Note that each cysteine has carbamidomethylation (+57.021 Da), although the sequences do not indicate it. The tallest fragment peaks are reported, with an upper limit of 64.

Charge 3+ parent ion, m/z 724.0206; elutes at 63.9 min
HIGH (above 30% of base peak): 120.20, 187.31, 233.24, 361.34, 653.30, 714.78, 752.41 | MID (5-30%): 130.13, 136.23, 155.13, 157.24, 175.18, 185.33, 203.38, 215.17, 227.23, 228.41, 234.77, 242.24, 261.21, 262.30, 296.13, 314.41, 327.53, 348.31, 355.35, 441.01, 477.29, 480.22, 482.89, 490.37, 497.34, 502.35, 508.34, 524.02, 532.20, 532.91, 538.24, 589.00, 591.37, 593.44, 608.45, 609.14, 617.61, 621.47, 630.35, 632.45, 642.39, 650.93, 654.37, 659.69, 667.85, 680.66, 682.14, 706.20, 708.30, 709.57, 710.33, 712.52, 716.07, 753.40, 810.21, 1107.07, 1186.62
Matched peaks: 120.20 is Imm-F | 130.13 is y1-NH3 | 136.23 is Imm-Y | 242.24 is y2-H2O | 361.34 is b4 | 524.02 is b5 | 589.00 is b11++ | 709.57 is b13++ | 752.41 is b14++
Matches:
* DMGGYSTTTDFIKSVIGHLQ, doubtful
Precursor neutral mass: 2169.040 Da

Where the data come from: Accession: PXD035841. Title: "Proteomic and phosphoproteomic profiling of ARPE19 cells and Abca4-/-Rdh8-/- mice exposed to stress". Species in the dataset: Homo sapiens and Mus musculus. Sample details: genotype: Abca4-/-Rdh8-/- double knockout; material: retina. Digestion enzyme: trypsin. The peptide ions were fragmented by HCD; the mass spectrometer was Orbitrap Fusion Lumos. Fragment m/z values are accurate only to about 0.5.